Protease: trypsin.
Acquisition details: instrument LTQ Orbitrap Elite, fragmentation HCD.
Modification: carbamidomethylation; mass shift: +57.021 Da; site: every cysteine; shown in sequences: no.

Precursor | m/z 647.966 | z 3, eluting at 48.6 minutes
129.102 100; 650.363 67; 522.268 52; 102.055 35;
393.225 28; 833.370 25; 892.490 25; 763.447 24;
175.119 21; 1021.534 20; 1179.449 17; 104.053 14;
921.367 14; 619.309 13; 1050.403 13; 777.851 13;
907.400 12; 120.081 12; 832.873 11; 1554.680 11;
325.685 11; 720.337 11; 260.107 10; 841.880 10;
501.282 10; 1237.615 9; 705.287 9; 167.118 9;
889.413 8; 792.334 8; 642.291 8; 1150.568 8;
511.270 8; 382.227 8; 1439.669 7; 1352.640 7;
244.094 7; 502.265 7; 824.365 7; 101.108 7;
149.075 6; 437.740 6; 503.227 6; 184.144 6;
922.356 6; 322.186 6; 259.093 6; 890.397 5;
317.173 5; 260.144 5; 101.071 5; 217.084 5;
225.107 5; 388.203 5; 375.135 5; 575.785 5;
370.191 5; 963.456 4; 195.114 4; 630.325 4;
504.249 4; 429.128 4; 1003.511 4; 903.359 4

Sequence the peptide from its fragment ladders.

Neutral mass 1940.876 Da (precursor m/z 647.966, 3+).

y series, C-terminal end first, starting from the mass of water plus a proton (19.018):
y1 175.119: +156.101 = R
y2 322.186: +147.067 = F
y3 393.225: +71.039 = A
y4 522.268: +129.043 = E
y5 650.363: +128.095 = K
y6 763.447: +113.084 = L/I
y7 892.490: +129.043 = E
y8 1021.534: +129.044 = E
y9 1150.568: +129.034 = E
y10 1237.615: +87.047 = S
y11 1352.640: +115.025 = D
y12 1439.669: +87.029 = S
End of the y ladder to MH+: 502.21 = a gap (residues unknown)

We read the b series from the N-terminus, starting from a proton (1.007):
b2 260.144: +259.137 = tentatively K + M, order unknown
b3 388.203: +128.059 = Q
b4 503.227: +115.024 = D
b6 705.287: +202.060 = tentatively A + M, or D + S, order unknown
b8 921.367: +216.080 = tentatively D + T, or E + S, order unknown
b9 1050.403: +129.036 = E
b10 1179.449: +129.046 = E

So far the sequence reads (259.137 Da)QDSDSEEELKEAFR, with masses in place of the unread parts. Read L as L or I.

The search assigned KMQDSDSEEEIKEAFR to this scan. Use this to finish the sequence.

The gap of 259.137 is KM, calculated 259.135.
Total: 1940.879 Da calculated, 1940.876 Da from the precursor.

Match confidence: secure
Fragment ions:
101.071	imm. Q
101.108	a1
102.055	imm. E
104.053	imm. M
120.081	imm. F
175.119	y1
217.084	int SE
244.094	int QD
259.093	int EE
260.107	int MQ
260.144	b2
317.173	y5-NH3(2+)
322.186	y2
325.685	y5(2+)
370.191	b3-H2O
375.135	int MQD
382.227	y6(2+)
388.203	b3
393.225	y3
437.740	y7-H2O(2+)
502.265	y8-H2O(2+)
503.227	b4
511.270	y8(2+)
522.268	y4
619.309	y10(2+)
642.291	precursor-NH3(3+)
650.363	y5
705.287	b6
720.337	y12(2+)
763.447	y6
777.851	y13(2+)
832.873	y14-H2O(2+)
833.370	y14-NH3(2+)
841.880	y14(2+)
892.490	y7
903.359	b8-H2O
907.400	y15(2+)
921.367	b8
1021.534	y8
1050.403	b9
1150.568	y9
1179.449	b10
1237.615	y10
1352.640	y11
1439.669	y12